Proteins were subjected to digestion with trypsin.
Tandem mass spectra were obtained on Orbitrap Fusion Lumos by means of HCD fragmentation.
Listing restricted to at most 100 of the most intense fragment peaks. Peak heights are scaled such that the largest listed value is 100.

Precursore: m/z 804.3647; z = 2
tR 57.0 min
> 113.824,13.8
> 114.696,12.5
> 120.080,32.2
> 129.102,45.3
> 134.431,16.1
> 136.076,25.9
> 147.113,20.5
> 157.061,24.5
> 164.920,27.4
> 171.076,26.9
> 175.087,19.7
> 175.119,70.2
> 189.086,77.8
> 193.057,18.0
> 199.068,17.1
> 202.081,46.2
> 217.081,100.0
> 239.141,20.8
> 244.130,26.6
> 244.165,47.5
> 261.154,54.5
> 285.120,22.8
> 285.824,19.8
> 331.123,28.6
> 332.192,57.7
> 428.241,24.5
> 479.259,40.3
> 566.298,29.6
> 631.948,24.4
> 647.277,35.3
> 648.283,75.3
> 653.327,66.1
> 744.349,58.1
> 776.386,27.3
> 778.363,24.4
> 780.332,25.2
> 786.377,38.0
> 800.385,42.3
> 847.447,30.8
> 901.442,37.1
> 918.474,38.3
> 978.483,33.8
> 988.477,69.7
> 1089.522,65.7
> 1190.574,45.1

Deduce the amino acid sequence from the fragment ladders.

Precursor m/z 804.3647, charge 2+, neutral mass 1606.715 Da.

y series, reading in from the C-terminus, initial value water plus a proton (19.018):
y1 147.113: +128.095 = K
y2 261.154: +114.041 = N
y3 332.192: +71.038 = A
y4 479.259: +147.067 = F
y5 566.298: +87.039 = S
y6 653.327: +87.029 = S
y7 800.385: +147.058 = F
y8 901.442: +101.057 = T
y9 988.477: +87.035 = S
y10 1089.522: +101.045 = T
y11 1190.574: +101.052 = T
Whole peptide (MH+) minus the last y ion: 417.15 = an unassigned stretch

b ladder (N-terminus first), start = proton (1.007):
b2 217.081: +216.074 = a gap that fits D + T, or E + S (order open)
b3 331.123: +114.042 = N

b 331.123 plus y 1190.574 differs from the neutral mass plus two protons by 87.03 = S

Together the steps give <216.074>NSTTSTFSSFANK, with each open stretch written as its mass.

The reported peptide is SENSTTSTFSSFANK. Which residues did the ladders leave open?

216.074: SE, 216.075 by calculation
Whole peptide: calculated 1606.711 Da, measured 1606.715.

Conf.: secure
Fragment annotation:
ion	m/z
imm. F	120.08
y1-18	129.10
y1	147.11
a2	189.09
b2-18	199.07
internal NS	202.08
b2	217.08
y2-17	244.13
y2	261.15
b3	331.12
y3	332.19
y4	479.26
y5	566.30
y6	653.33
y7	800.39
y8	901.44
y9	988.48
y10	1089.52
y11	1190.57